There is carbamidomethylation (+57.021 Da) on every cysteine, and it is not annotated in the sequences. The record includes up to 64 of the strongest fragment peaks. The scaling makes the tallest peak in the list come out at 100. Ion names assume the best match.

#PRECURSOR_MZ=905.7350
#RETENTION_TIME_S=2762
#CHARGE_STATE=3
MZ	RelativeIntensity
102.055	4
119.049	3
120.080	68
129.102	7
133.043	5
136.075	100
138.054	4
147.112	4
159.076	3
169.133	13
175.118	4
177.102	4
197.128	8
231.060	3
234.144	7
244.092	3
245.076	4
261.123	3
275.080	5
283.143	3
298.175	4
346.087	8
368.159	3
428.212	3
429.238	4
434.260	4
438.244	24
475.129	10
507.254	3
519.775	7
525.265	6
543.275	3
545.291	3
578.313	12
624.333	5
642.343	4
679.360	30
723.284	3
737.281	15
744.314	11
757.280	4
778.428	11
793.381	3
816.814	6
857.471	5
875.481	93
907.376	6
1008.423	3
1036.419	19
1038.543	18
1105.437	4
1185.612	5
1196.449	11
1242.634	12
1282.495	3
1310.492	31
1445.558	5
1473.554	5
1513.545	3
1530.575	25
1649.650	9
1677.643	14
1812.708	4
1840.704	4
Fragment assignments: 136.075 imm. Y | 875.481 y9 | 120.080 imm. F | 1310.492 b10 | 679.360 y7 | 1530.575 b12 | 438.244 y9²⁺ | 1036.419 b8 | 1038.543 y10 | 737.281 b11²⁺ | 1677.643 b13 | 169.133 int PV-CO | 1242.634 y12 | 578.313 y6 | 744.314 b6 | 778.428 y8 | 1196.449 b9 | 475.129 b4 | 1649.650 a13 | 197.128 int PV | 346.087 b3 | 519.775 y10²⁺ | 234.144 y2 | 129.102 y1-H2O | 907.376 b7 | 133.043 imm. C(cam) | 1473.554 b11 | 275.080 int CN | 857.471 y9-H2O | 1185.612 y11 | 1445.558 a11 | 147.112 y1 | 298.175 int PVT | 757.280 b12-NH3²⁺ | 245.076 int DE | 434.260 y4 | 429.238 y9-H2O²⁺ | 1840.704 b14 | 102.055 imm. E | 1812.708 a14 | 1282.495 a10 | 1513.545 b12-NH3 | 543.275 int PVTGST | 368.159 int YGF | 1008.423 a8 | 159.076 int TG | 231.060 b2 | 261.123 int YP
Assignment: [Formyl]-SDDEIRYECNYGFYPVTGSTVSK, 55% or S[Formyl]DDEIRYECNYGFYPVTGSTVSK, 35% or another sequence or form, 10%
Too few site-determining ions to place the modification firmly.
Neutral mass: 2714.183 Da

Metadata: Species sampled: Mus musculus. Sample conditions: material: blood plasma. Enzyme used for proteolysis: trypsin. Precursor fragmentation: HCD.